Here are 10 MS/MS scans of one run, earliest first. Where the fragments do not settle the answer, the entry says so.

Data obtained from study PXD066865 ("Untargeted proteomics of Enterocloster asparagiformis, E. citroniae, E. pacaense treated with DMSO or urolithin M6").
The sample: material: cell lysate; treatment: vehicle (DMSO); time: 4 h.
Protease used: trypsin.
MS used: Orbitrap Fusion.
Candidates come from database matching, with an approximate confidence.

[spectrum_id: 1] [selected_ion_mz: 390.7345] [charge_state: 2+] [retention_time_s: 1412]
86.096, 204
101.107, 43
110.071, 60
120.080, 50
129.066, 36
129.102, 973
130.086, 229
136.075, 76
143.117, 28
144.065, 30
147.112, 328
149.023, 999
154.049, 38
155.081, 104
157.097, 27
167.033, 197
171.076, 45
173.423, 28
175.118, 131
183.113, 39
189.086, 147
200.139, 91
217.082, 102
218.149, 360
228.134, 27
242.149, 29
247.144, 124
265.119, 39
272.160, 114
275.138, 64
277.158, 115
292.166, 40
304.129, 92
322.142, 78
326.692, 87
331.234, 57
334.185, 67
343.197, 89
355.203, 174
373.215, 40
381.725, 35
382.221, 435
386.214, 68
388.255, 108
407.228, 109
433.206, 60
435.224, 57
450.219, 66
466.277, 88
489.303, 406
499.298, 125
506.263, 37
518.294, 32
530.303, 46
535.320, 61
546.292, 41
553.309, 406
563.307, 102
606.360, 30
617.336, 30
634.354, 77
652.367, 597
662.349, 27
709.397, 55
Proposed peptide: KYTGIAK
Certainty: highly likely, 95%
Molecular formula: C36H61N9O10
Bonds covered: 6 of 6
Measured neutral mass: 779.454 Da
Order not fixed by the main ion series: none
Peak labels: 129.102 y1-H2O; 652.367 y6; 382.221 prec-NH3(2+); 489.303 y5; 218.149 y2; 147.112 y1; 130.086 y1-NH3; 86.096 imm. L/I; 272.160 int. TGI; 388.255 y4; 304.129 int. YTG-H2O; 200.139 y2-H2O; 343.197 int. TGIA; 322.142 int. YTG; 634.354 b6; 136.075 imm. Y; 275.138 b2-NH3; 433.206 b4-NH3; 331.234 y3; 435.224 int. YTGI; 101.107 a1; 546.292 b5-NH3; 292.166 b2; 381.725 prec-H2O(2+); 606.360 a6; 242.149 int. GIA
Further peaks fit a co-eluting peptide: AGVSYKR (2+, m/z 390.72): 129.066 b2; 175.118 y1; 228.134 b3; 466.277 y3; 553.309 y4; 709.397 y6

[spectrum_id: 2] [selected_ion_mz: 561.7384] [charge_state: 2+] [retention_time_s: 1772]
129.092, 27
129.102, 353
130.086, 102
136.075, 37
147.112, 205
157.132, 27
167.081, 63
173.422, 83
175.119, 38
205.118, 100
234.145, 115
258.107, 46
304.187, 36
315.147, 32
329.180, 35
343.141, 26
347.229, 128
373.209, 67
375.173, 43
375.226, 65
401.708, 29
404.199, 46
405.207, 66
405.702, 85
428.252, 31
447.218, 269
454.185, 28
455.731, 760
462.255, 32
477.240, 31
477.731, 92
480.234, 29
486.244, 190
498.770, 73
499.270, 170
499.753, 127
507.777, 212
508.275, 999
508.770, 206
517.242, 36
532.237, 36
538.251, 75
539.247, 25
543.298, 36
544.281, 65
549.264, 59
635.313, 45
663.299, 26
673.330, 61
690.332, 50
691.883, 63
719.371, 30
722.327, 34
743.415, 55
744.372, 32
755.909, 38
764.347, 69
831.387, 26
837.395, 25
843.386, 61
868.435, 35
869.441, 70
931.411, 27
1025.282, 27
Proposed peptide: no confident match
Measured neutral mass: 1121.462 Da

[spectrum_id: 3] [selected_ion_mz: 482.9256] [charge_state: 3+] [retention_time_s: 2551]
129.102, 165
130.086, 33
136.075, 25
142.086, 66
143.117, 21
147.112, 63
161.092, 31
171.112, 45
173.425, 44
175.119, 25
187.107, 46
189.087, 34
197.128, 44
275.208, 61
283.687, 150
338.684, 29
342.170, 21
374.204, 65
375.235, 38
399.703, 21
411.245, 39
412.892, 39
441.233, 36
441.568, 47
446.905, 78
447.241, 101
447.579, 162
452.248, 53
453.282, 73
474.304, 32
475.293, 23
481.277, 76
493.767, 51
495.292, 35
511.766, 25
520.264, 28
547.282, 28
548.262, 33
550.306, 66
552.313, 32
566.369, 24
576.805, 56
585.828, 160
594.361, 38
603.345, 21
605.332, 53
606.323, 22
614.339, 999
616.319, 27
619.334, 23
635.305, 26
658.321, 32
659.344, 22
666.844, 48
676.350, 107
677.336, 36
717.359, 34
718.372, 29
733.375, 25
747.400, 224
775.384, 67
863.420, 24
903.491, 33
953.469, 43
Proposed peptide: LTKEQQDEVISR with an M+1 precursor
Certainty: highly likely, 90%
Molecular formula: C60H104N18O23
Bonds covered: 7 of 11
Measured neutral mass: 1445.755 Da (M+1 peak)
Order not fixed by the main ion series: K3-Q6, I10-S11
Peak labels: 666.844 y11(2+); 197.128 b2-H2O; 375.235 y3; 658.321 y11-NH3(2+); 474.304 y4; 718.372 y6; 616.319 y10(2+); 175.119 y1; 603.345 y5

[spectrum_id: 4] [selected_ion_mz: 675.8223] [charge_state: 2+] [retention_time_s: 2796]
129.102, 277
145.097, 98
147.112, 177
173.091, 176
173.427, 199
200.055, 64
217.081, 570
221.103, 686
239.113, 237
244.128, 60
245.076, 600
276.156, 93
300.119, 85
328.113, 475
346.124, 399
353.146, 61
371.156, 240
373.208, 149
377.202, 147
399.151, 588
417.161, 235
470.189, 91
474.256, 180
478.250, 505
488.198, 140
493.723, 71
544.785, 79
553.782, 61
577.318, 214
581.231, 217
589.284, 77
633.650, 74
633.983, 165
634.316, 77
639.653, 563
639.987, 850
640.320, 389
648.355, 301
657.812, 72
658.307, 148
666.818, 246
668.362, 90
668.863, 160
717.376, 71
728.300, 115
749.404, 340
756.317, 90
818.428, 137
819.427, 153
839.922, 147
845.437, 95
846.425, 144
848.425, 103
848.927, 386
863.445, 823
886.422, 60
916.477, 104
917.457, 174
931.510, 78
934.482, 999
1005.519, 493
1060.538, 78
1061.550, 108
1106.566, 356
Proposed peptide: ESEADKETGKEK
Certainty: more likely than not, 75%
Measured neutral mass: 1349.630 Da
Peak labels: 934.482 y8; 399.151 b4-H2O; 217.081 b2; 1005.519 y9; 328.113 b3-H2O; 346.124 b3; 129.102 y1-H2O; 666.818 prec-H2O(2+); 417.161 b4; 147.112 y1; 917.457 y8-NH3; 916.477 y8-H2O; 276.156 y2

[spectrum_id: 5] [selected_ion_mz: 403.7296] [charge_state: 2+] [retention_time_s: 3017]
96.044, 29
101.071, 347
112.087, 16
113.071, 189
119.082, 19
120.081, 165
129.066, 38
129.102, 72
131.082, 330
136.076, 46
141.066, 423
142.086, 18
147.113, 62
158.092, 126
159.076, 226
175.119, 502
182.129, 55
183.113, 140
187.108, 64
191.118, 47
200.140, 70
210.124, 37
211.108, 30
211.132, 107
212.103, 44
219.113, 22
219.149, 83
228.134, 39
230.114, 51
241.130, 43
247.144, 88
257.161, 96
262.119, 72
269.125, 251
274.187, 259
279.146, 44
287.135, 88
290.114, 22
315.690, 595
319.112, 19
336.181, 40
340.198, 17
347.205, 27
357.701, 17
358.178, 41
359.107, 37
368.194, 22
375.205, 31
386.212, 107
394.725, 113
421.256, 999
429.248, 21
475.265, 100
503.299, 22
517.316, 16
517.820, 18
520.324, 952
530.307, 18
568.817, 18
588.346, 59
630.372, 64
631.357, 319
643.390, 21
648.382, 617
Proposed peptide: GTQVFVR
Certainty: highly likely, 90%
Molecular formula: C36H59N11O10
Bonds covered: 5 of 6
Species: [Clostridium] asparagiforme
Measured neutral mass: 805.445 Da
Order not fixed by the main ion series: G1-T2
Peak labels: 421.256 y3; 520.324 y4; 648.382 y5; 175.119 y1; 141.066 b2-H2O; 101.071 imm. Q; 131.082 a2; 631.357 y5-NH3; 274.187 y2; 269.125 b3-H2O; 159.076 b2; 120.081 imm. F; 158.092 y1-NH3; 394.725 prec-H2O(2+); 257.161 y2-NH3; 247.144 int. VF; 287.135 b3; 219.149 int. VF-CO; 200.140 int. QV-CO; 230.114 int. TQ; 212.103 int. TQ-H2O; 228.134 int. QV; 375.205 int. QVF; 368.194 b4-H2O; 503.299 y4-NH3; 112.087 imm. R-NH3

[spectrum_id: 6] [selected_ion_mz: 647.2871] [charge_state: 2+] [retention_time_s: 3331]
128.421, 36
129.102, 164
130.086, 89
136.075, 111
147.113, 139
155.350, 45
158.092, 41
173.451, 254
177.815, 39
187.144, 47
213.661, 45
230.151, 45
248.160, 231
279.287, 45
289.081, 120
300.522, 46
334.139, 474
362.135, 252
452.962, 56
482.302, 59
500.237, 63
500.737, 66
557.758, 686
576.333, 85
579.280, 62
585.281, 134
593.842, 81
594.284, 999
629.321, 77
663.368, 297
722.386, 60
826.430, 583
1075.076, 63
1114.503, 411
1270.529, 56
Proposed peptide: [Acetyl]-M[Oxidation]DYYSSQITK
Certainty: highly likely, 95%
Molecular formula: C56H84N12O21S
Bonds covered: 5 of 9
Measured neutral mass: 1292.560 Da
Order not fixed by the main ion series: M1-Y3, S6-I8
Peak labels: 826.430 y7; 663.368 y6; 248.160 y2; 129.102 y1-H2O; 147.113 y1; 136.075 imm. Y; 130.086 y1-NH3; 576.333 y5; 230.151 y2-H2O

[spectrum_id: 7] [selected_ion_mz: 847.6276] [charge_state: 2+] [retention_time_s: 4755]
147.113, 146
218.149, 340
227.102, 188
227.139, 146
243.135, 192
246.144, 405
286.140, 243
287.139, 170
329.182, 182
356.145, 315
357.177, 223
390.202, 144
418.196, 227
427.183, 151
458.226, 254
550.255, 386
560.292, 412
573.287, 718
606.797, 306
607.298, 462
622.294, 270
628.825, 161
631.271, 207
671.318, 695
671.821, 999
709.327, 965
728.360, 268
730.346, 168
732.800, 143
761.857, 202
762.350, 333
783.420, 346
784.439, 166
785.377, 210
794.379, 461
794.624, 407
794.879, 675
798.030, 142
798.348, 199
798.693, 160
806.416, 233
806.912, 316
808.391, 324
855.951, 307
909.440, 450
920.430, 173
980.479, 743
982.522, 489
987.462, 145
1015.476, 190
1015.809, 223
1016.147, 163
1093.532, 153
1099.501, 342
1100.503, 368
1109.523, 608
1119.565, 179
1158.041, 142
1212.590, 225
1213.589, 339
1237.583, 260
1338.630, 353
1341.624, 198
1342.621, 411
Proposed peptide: no peptide assigned
Measured neutral mass: 1693.241 Da
Seems to contain ions of: GDIATQEATVSGNFER (2+, m/z 847.90): 286.140 b3; 357.177 b4; 458.226 b5; 622.294 y5; 709.327 y6; 808.391 y7; 909.440 y8; 980.479 y9; 1109.523 y10; 1237.583 y11; 1338.630 y12

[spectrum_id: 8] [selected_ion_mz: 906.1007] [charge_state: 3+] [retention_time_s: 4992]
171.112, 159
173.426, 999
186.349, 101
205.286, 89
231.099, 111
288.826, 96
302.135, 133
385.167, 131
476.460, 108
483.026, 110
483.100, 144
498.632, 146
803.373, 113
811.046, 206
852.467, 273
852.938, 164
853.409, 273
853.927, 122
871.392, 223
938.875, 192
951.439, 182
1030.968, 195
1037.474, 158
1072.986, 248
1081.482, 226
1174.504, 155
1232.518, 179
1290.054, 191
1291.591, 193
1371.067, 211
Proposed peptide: none found
Measured neutral mass: 2715.280 Da

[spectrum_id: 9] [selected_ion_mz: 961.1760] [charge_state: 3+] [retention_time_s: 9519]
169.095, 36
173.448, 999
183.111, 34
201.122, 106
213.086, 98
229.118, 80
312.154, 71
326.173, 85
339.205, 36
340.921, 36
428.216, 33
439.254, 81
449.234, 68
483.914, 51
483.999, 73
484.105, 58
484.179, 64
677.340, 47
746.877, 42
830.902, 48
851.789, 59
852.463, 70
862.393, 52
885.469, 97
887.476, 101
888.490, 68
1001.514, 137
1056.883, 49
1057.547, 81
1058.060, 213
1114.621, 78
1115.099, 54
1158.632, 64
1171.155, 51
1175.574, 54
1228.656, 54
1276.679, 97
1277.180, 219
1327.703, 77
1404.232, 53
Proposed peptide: EVTPDLIIQIVSDHYGLTPLDISSQK
Certainty: highly likely, 90%
Molecular formula: C129H209N31O43
Bonds covered: 8 of 25
Measured neutral mass: 2880.506 Da
Order not fixed by the main ion series: E1-V2, P4-I7, I8-V11, S12-Y15, G16-T18, P19-L20, D21-I22, S23-K26
Peak labels: 1277.180 y23(2+) 13C; 201.122 a2; 887.476 y8; 1276.679 y23(2+); 1057.547 y19(2+); 229.118 b2; 312.154 b3-H2O; 449.234 y4; 1158.632 y11; 830.902 y15(2+); 677.340 y6

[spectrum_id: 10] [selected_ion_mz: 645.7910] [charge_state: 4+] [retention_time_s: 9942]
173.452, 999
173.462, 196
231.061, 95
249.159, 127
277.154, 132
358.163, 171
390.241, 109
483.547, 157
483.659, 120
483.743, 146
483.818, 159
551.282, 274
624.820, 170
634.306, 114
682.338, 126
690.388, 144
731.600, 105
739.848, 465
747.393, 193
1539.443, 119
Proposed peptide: unidentified
Measured neutral mass: 2579.135 Da